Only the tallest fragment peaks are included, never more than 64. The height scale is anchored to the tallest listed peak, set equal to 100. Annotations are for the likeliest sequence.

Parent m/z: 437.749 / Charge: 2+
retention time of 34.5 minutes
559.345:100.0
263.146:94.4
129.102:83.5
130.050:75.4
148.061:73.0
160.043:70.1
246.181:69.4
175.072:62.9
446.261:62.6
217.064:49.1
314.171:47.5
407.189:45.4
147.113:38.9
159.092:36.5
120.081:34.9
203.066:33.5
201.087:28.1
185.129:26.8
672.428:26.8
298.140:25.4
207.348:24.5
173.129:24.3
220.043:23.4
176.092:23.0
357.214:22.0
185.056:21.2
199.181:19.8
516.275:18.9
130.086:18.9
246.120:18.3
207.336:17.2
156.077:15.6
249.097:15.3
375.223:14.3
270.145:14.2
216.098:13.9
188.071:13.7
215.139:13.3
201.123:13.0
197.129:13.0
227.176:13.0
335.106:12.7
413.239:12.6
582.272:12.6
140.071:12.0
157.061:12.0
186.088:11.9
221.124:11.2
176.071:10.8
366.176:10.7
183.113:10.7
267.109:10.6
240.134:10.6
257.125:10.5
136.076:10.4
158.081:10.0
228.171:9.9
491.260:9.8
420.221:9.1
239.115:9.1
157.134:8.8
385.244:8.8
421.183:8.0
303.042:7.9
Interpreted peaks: {"147.113": "y1 +K", "246.181": "y2 +V", "375.223": "y3 +E", "446.261": "y4 +A", "559.345": "y5 +I", "672.428": "y6 +I", "203.066": "b2 +DS", "129.102": "y1-H2O", "130.086": "y1-NH3", "228.171": "y2-H2O", "357.214": "y3-H2O", "185.056": "b2-H2O", "298.140": "b3-H2O", "175.072": "a2", "314.171": "IAE internal", "385.244": "SIIA internal", "413.239": "IAEV internal"}
Shortlist:
1. DSIIAEVK, secure
PTMs: none
Elemental formula: C38H67N9O14
Calculated monoisotopic mass: 873.4807 Da
Bonds covered: 6 of 7
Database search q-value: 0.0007

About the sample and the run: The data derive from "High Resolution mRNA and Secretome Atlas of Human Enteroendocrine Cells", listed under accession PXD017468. Organism(s): Homo sapiens. Conditions of this sample: material: organoid conditioned medium; treatment: forskolin; dose: 10 µM; time: 24 h secretion after 5 days differentiation; extract: 10 kDa filtrate, endogenous peptides. Enzymatic digestion was performed using trypsin. Fragment spectra were generated by HCD and measured on Q Exactive HF.